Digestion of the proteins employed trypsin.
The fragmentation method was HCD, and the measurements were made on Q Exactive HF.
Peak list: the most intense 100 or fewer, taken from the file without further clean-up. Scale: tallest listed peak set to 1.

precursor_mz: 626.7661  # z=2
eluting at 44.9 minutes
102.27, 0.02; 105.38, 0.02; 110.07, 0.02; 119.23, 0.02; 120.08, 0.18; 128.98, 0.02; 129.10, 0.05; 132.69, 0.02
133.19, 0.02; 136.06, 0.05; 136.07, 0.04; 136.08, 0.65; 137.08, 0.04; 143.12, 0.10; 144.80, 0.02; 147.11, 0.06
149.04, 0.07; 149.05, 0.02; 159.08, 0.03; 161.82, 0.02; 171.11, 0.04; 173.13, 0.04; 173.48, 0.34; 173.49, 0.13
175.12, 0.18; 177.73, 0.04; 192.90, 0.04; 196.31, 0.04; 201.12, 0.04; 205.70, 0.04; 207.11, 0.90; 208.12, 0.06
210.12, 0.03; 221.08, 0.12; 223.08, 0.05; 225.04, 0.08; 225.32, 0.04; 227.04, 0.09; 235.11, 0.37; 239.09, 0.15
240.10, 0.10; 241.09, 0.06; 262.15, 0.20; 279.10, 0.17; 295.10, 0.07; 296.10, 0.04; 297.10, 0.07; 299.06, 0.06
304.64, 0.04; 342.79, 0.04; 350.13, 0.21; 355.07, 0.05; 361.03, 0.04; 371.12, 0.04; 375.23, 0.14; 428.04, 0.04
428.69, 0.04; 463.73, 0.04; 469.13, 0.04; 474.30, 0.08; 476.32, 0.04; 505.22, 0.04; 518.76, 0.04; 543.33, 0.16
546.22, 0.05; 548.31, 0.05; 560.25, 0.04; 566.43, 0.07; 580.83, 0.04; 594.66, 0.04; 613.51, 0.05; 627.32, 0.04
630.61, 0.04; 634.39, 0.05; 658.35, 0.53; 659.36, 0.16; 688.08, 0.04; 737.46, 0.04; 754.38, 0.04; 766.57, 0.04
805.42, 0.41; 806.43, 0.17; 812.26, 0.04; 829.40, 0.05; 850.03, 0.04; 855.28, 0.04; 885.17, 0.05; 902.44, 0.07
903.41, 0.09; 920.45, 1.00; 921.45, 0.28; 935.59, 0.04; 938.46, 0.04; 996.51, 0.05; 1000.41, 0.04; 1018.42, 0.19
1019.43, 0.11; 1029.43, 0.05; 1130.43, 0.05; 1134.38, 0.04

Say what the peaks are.
120.08 is Imm-F, 136.08 is Imm-Y, 137.08 is Imm-Y iso1, 173.13 is internal IS-CO, 175.12 is y1, 201.12 is internal IS, 207.11 is a2, 208.12 is a2 iso1, 235.11 is b2, 262.15 is y2, 279.10 is internal YD, 350.13 is b3, 375.23 is y3, 474.30 is y4, 543.33 is y5-H3PO4, 658.35 is y6-H3PO4, 659.36 is y6-H3PO4 iso1, 805.42 is y7-H3PO4, 806.43 is y7-H3PO4 iso1, 903.41 is y7, 920.45 is y8-H3PO4, 921.45 is y8-H3PO4 iso1, 1000.41 is y8-H2O, 1018.42 is y8, 1019.43 is y8 iso1

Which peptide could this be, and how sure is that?
  AYDFDS(ph)VISR: near certain, 99%

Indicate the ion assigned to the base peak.
m/z 920.45: y8-H3PO4, the last 8 residues (DFDSVISR), charge 1+ after loss of phosphoric acid.